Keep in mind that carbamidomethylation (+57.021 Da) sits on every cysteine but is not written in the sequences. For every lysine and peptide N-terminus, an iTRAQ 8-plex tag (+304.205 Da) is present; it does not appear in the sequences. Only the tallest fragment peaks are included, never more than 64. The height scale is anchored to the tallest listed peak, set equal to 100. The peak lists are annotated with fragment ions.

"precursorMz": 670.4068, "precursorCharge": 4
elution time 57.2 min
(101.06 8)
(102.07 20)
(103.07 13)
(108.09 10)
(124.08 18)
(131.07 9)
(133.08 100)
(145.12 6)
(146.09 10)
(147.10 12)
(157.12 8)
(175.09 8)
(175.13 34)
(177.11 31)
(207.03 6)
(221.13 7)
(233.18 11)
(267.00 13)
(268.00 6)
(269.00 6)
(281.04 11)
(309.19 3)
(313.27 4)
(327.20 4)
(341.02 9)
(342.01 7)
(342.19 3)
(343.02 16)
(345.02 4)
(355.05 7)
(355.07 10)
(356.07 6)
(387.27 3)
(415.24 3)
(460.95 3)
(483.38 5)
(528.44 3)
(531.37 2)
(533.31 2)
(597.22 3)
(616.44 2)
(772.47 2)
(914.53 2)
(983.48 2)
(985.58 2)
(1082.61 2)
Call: no peptide assigned
Observed mass: 2677.598 Da

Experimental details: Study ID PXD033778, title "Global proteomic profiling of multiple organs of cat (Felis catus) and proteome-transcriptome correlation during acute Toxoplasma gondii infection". The material is from Felis catus. The sample: time: 7 days post-infection. Enzymatic digestion was performed using trypsin. Mass spectrometer: TripleTOF 5600.